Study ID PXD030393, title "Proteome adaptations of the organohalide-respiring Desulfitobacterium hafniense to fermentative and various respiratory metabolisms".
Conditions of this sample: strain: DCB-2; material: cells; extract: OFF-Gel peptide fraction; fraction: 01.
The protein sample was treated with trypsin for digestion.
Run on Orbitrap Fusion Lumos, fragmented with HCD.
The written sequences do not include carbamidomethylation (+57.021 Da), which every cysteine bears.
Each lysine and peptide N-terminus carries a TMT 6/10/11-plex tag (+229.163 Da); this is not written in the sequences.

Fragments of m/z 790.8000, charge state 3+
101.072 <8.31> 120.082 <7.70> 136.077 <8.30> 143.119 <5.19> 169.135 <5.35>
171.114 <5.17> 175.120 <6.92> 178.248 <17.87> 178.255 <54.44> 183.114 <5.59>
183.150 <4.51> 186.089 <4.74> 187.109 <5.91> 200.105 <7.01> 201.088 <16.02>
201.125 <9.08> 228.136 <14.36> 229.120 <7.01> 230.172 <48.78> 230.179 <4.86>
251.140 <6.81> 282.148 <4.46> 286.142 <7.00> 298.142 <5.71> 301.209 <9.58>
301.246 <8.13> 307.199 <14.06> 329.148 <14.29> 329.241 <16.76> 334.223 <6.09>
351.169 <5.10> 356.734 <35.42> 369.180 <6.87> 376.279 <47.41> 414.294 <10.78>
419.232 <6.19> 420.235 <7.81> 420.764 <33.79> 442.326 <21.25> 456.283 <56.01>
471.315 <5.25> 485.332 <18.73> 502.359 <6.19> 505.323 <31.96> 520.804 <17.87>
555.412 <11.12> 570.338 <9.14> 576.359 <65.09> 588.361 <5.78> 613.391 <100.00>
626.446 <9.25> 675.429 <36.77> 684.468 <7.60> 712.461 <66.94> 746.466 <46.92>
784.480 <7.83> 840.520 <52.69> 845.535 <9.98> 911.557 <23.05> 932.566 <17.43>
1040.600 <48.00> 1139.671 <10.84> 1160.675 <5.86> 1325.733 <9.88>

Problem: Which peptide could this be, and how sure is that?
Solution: {"AIAQVQAQ(+0.98)VADLSVAVAEK": "high"}

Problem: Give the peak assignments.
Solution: [(613.391, "b4+"), (712.461, "b5+"), (576.359, "y3+"), (840.520, "b6+"), (230.172, "intact tag"), (1040.600, "b8+"), (376.279, "y1+"), (746.466, "y5+"), (675.429, "y4+"), (505.323, "y2+"), (911.557, "b7+"), (485.332, "b3+"), (932.566, "y7+"), (201.088, "internal AQ(+0.98)"), (228.136, "internal QV"), (329.148, "internal QAQ(+0.98)"), (1139.671, "b9+"), (414.294, "b2+"), (845.535, "y6+"), (1325.733, "b11+"), (301.209, "b1+"), (201.125, "internal LS"), (101.072, "Imm-Q"), (684.468, "a5+"), (200.105, "internal AQ"), (229.120, "internal Q(+0.98)V"), (286.142, "internal VAD"), (187.109, "internal SV"), (1160.675, "y9+"), (183.114, "internal LS-H2O"), (143.119, "internal VA-CO"), (171.114, "internal VA")]

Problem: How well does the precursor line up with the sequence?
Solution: Compared with the calculated m/z (790.7930), the error amounts to +8.9 ppm.

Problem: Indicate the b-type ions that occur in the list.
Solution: b1, b2, b3, b4, b5, b6, b7, b8, b9 and b11.